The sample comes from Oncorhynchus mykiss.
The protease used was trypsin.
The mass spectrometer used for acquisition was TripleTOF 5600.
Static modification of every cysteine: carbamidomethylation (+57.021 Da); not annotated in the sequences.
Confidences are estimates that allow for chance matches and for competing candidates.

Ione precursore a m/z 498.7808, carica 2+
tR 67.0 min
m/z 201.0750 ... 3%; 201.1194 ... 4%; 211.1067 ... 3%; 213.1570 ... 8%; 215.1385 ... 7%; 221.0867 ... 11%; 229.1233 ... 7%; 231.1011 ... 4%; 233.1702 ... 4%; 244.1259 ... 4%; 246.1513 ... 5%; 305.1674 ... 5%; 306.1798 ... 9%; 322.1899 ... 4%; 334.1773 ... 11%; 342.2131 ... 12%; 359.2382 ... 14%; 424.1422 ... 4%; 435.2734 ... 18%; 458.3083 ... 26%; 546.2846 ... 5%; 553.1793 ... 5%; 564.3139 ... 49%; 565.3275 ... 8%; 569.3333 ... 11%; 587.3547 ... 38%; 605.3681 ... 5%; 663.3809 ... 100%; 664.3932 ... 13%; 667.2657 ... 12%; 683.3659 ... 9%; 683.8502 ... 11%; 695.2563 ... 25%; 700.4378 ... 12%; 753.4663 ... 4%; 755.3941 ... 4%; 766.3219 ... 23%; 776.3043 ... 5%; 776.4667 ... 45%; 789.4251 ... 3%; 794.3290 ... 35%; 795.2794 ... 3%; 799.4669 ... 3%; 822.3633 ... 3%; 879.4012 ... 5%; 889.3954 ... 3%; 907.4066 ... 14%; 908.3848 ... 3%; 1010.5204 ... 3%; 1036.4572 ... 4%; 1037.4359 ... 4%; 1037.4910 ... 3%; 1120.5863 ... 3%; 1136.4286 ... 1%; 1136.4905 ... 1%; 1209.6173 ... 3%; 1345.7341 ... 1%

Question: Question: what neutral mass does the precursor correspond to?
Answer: 995.547 Da, found by subtracting 1.00728 from the m/z and multiplying the difference by 2.

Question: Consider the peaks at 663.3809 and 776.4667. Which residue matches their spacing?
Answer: A gap of 113.0858 fits leucine or isoleucine (L/I), residue mass 113.0841.

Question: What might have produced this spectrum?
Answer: GYIVELFR
Confidence in the match: confident, 99%
Alternative assignments: none close

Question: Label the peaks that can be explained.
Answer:
y2: 322.19
y3: 435.27
y4: 564.31
y5: 663.38
y6: 776.47
b3: 334.18
a3: 306.18

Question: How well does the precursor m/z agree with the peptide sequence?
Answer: The expected m/z is 498.7793, making the error +3.0 ppm.